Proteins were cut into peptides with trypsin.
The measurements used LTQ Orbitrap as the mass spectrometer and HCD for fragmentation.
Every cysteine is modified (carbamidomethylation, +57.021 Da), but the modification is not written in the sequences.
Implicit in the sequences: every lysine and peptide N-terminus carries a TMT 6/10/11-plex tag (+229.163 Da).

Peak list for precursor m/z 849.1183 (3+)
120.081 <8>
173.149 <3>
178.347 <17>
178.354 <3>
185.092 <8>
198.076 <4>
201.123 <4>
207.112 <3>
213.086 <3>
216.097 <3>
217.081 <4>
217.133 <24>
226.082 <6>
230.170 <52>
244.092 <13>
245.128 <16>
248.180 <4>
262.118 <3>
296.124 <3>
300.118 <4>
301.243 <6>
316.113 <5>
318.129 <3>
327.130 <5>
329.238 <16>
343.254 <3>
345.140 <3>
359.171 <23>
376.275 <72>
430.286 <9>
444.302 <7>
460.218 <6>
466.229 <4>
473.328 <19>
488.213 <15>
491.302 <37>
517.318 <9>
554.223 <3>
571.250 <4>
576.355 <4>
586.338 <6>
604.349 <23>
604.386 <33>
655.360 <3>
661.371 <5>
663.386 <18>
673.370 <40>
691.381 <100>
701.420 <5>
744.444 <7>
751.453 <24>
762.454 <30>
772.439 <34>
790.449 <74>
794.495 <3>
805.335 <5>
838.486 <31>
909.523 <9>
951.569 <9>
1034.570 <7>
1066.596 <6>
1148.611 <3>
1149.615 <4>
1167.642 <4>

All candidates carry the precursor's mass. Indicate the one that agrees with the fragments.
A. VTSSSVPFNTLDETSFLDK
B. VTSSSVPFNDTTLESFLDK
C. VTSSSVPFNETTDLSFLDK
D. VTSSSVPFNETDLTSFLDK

Best fit: C
Matched b and y ions stand at 13 for A, 13 for B, 16 for C and 14 for D.

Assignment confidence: 0.99
Peak assignments: 376.275 (y1 +K) | 491.302 (y2 +D) | 604.386 (y3 +L) | 751.453 (y4 +F) | 838.486 (y5 +S) | 951.569 (y6 +L) | 1066.596 (y7 +D) | 1167.642 (y8 +T) | 329.238 (b1 +V) | 430.286 (b2 +T) | 517.318 (b3 +S) | 604.349 (b4 +S) | 691.381 (b5 +S) | 790.449 (b6 +V) | 1034.570 (b8 +PF) | 1148.611 (b9 +N) | 586.338 (b4-H2O) | 673.370 (b5-H2O) | 772.439 (b6-H2O) | 301.243 (a1) | 576.355 (a4) | 663.386 (a5) | 762.454 (a6) | 201.123 (LS internal) | 216.097 (NE-CO internal) | 217.081 (TD internal) | 217.133 (PF-CO internal) | 226.082 (NE-H2O internal) | 244.092 (NE internal) | 245.128 (PF internal) | 262.118 (FN internal) | 300.118 (TTD-H2O internal) | 318.129 (TTD internal) | 327.130 (NET-H2O internal) | 345.140 (NET internal) | 359.171 (PFN internal) | 488.213 (PFNE internal) | 120.081 (F immonium) | 230.170 (whole tag) | 1149.615 (b9 M+1)